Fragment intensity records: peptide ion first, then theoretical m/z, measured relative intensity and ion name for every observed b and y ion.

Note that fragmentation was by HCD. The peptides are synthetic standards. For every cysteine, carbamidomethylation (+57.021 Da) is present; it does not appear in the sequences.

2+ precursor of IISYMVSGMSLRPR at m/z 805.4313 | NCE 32
903.483 Th, 100 = y8
692.347 Th, 98 = y12++
227.175 Th, 96 = b2
175.119 Th, 81 = y1
314.207 Th, 73 = b3
272.172 Th, 56 = y2
816.451 Th, 43 = y7
1383.687 Th, 36 = y12
567.300 Th, 30 = y10++
1133.592 Th, 24 = y10

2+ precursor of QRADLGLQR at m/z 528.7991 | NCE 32
586.367 Th, 100 = y5
471.231 Th, 79 = b4
175.119 Th, 77 = y1
772.431 Th, 60 = y7
754.421 Th, 45 = b7
641.337 Th, 38 = b6
473.283 Th, 34 = y4
882.479 Th, 28 = b8
701.394 Th, 21 = y6
285.167 Th, 12 = b2
303.178 Th, 11 = y2
584.315 Th, 9 = b5
416.262 Th, 8 = y3
356.204 Th, 5 = b3
464.770 Th, 4 = y8++

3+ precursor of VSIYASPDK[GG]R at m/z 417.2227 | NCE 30
417.257 Th, 100 = y2
629.337 Th, 77 = y4
787.406 Th, 55 = y6
716.369 Th, 52 = y5
315.172 Th, 45 = y4++
950.469 Th, 35 = y7
187.108 Th, 20 = b2
532.284 Th, 19 = y3
358.688 Th, 15 = y5++
175.119 Th, 14 = y1
475.738 Th, 4 = y7++
718.377 Th, 4 = b7
300.192 Th, 3 = b3
394.206 Th, 3 = y6++
463.255 Th, 2 = b4

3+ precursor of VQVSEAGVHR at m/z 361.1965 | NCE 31
539.305 Th, 100 = y5
755.379 Th, 98 = y7
468.268 Th, 73 = y4
175.119 Th, 52 = y1
312.178 Th, 40 = y2
668.347 Th, 39 = y6
228.134 Th, 35 = b2
270.156 Th, 16 = y5++
378.193 Th, 15 = y7++
411.246 Th, 11 = y3
234.638 Th, 10 = y4++
156.593 Th, 8 = y2++
327.203 Th, 4 = b3
854.448 Th, 3 = y8
206.127 Th, 2 = y3++
334.677 Th, 2 = y6++
427.728 Th, 2 = y8++

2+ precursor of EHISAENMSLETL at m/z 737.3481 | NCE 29
233.150 Th, 100 = y2
1241.547 Th, 74 = b11
912.388 Th, 43 = b8
999.420 Th, 39 = b9
781.348 Th, 35 = b7
1094.503 Th, 31 = y10
1112.504 Th, 30 = b10
132.102 Th, 29 = y1
267.109 Th, 29 = b2
667.305 Th, 24 = b6
380.193 Th, 21 = b3
362.192 Th, 18 = y3
500.214 Th, 17 = b9++

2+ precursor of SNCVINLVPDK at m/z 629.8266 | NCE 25
359.193 Th, 100 = y3
798.472 Th, 37 = y7
897.540 Th, 19 = y8
685.388 Th, 18 = y6
458.261 Th, 17 = y4
1057.571 Th, 17 = y9
362.113 Th, 16 = b3
900.461 Th, 15 = b8
529.289 Th, 12 = y9++
202.082 Th, 11 = b2
461.181 Th, 10 = b4
801.392 Th, 9 = b7
574.265 Th, 5 = b5
571.345 Th, 4 = y5
262.140 Th, 3 = y2
147.113 Th, 2 = y1
586.311 Th, 2 = y10++
688.308 Th, 2 = b6

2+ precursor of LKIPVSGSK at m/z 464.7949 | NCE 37
574.320 Th, 100 = y6
378.198 Th, 56 = y4
242.186 Th, 35 = b2
687.404 Th, 29 = y7
355.270 Th, 27 = b3
291.166 Th, 12 = y3
477.267 Th, 9 = y5
234.145 Th, 6 = y2
147.113 Th, 5 = y1
287.663 Th, 4 = y6++
815.499 Th, 3 = y8
408.253 Th, 1 = y8++

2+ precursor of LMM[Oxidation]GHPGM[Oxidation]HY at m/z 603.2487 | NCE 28
620.250 Th, 100 = y5
481.186 Th, 66 = y8++
586.248 Th, 65 = b5
546.707 Th, 51 = y9++
814.330 Th, 47 = y7
512.712 Th, 39 = b9++
961.365 Th, 39 = y8
449.189 Th, 32 = b4
245.132 Th, 29 = b2
319.140 Th, 26 = y2
182.081 Th, 12 = y1

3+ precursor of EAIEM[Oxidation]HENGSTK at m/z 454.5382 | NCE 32
524.722 Th, 100 = y9++
460.201 Th, 96 = y8++
386.683 Th, 93 = y7++
772.358 Th, 91 = y7
635.299 Th, 78 = y6
506.257 Th, 54 = y5
581.264 Th, 54 = y10++
147.113 Th, 43 = y1
248.160 Th, 33 = y2
392.214 Th, 26 = y4
201.087 Th, 17 = b2
919.394 Th, 11 = y8
335.193 Th, 9 = y3
616.782 Th, 7 = y11++
608.251 Th, 4 = b11++
1048.436 Th, 4 = y9